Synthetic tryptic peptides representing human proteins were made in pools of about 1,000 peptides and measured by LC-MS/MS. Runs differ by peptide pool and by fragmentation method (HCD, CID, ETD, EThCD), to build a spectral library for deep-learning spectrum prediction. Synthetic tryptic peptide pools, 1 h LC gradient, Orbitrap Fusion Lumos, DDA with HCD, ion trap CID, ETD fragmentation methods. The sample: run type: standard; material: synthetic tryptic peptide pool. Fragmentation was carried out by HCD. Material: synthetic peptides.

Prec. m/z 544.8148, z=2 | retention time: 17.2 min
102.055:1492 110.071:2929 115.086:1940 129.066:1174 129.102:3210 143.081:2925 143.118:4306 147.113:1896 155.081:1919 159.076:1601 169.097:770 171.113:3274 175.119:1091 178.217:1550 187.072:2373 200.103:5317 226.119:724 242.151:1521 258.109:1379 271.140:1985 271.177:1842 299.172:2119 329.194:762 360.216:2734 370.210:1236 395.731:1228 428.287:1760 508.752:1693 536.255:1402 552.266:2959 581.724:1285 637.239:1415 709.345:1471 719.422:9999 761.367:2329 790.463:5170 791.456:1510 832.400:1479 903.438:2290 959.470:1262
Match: GAAVAPGHPLAK
Confidence in the match: confident, 99%
Also possible: none found
Monoisotopic mass: 1087.6138 Da
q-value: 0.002
Neutral mass: 1087.615 Da
Ion assignments:
m/z 719.42: y7
m/z 200.10: b3
m/z 790.46: y8
m/z 129.10: y1-18
m/z 110.07: imm H
m/z 360.22: y7^2
m/z 299.17: b4
m/z 147.11: y1
m/z 271.18: a4
m/z 428.29: y4
m/z 242.15: int AAV
m/z 791.46: y8 M+1
m/z 370.21: b5
m/z 395.73: y8^2
m/z 129.07: b2
m/z 226.12: int APG